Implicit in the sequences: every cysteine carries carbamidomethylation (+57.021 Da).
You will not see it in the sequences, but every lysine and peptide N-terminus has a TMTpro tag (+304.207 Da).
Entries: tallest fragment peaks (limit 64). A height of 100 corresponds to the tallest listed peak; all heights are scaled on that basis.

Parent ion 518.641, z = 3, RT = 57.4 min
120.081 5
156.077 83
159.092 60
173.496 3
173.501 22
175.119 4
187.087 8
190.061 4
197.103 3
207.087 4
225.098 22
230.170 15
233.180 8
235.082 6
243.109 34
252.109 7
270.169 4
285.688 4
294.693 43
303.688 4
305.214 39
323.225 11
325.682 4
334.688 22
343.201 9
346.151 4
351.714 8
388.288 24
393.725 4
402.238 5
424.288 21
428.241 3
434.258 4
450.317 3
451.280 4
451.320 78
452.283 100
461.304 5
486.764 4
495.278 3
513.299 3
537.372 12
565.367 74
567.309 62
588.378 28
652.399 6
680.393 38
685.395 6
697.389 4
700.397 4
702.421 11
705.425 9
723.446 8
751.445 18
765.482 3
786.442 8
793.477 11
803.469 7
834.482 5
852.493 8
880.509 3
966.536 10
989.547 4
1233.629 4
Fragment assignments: 452.283 b(1); 451.320 y(1); 565.367 b(2); 159.092 immonium W; 294.693 y(2)++; 305.214 cleaved tag; 588.378 y(2); 424.288 a(1); 751.445 b(3); 537.372 a(2); 702.421 y(3); 966.536 b(5); 343.201 y(3)-NH3++; 786.442 y(4)-NH3; 852.493 b(4); 351.714 y(3)++; 723.446 a(3); 252.109 internal-NH; 803.469 y(4); 685.395 y(3)-NH3; 402.238 y(4)++; 834.482 b(4)-H2O; 120.081 immonium F; 486.764 y(5)-NH3++; 989.547 y(5); 393.725 y(4)-NH3++; 495.278 y(5)++
Assignment: FIWTNHK
Assignment confidence: almost certain
Lower-ranked matches: nothing close
PTMs: only the fixed ones | Calculated monoisotopic mass: 1552.9011 Da | Share of listed intensity explained: 56%

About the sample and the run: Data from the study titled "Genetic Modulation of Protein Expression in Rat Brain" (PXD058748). Sample: Rattus norvegicus. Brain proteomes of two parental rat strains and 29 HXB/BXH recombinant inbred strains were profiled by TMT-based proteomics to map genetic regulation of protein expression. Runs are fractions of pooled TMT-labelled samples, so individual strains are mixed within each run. Recorded for this sample: material: whole brain. The sample was digested using trypsin. Peptides were fragmented with HCD and the spectra were recorded on Orbitrap Fusion.